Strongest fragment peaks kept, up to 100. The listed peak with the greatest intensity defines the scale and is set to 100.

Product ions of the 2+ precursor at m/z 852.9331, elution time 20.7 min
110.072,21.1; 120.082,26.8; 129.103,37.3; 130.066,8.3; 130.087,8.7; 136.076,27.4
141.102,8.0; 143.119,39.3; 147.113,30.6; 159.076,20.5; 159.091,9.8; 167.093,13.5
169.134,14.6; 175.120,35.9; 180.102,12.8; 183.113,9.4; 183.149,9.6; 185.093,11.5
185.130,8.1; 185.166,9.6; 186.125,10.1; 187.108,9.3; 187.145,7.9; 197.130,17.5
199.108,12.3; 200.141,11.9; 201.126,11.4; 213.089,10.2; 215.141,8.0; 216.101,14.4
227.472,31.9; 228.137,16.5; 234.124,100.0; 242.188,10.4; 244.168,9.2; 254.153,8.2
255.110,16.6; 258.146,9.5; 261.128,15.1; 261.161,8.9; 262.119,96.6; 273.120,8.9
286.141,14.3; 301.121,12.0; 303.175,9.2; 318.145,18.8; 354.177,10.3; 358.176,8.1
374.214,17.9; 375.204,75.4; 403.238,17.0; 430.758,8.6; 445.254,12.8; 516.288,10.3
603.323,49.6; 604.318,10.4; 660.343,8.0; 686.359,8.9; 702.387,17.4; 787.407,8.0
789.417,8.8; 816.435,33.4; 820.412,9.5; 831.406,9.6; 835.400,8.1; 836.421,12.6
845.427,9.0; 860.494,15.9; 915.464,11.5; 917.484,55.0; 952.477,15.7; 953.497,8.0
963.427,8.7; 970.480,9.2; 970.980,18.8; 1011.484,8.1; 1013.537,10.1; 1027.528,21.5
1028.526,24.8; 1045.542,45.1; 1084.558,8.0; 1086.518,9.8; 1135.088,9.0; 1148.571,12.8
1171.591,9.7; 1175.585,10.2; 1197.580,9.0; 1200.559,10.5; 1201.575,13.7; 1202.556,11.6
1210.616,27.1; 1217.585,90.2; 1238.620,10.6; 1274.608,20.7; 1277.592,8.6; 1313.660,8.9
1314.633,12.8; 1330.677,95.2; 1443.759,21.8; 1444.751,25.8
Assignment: NFILD(+57.02)QTNVSAAAQR 90%
Matched intensity: 54% | Cleavages seen: 13 of 14 | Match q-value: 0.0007 | Protein: Heterogeneous nuclear ribonucleoprotein U (HNRNPU, Q00839)
Annotated peaks:
120.082  immonium F
159.076  int(SA)
175.120  y_1+
187.108  int(VS)
216.101  int(TN)
234.124  a_2+
258.146  int(VSA)
261.161  int(FI)
262.119  b_2+
286.141  int(LD(+57.02))
303.175  y_2+
358.176  b_3-NH3+
374.214  y_3+
375.204  b_3+
445.254  y_4+
516.288  y_5+
603.323  y_6+
660.343  b_5+
702.387  y_7+
787.407  y_14-NH3++
816.435  y_8+
917.484  y_9+
1027.528  y_10-H2O+
1028.526  y_10-NH3+
1045.542  y_10+
1084.558  b_9-H2O+
1171.591  b_10-H2O+
1200.559  y_11-NH3+
1217.585  y_11+
1313.660  b_12-H2O+
1314.633  b_12-NH3+
1330.677  y_12+
1443.759  y_13+
1444.751  y_13+ isotope

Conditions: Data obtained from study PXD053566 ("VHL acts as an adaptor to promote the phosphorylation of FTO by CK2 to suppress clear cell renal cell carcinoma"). Organism: Homo sapiens. Cleaved with trypsin. Run on Q Exactive HF, fragmented with HCD.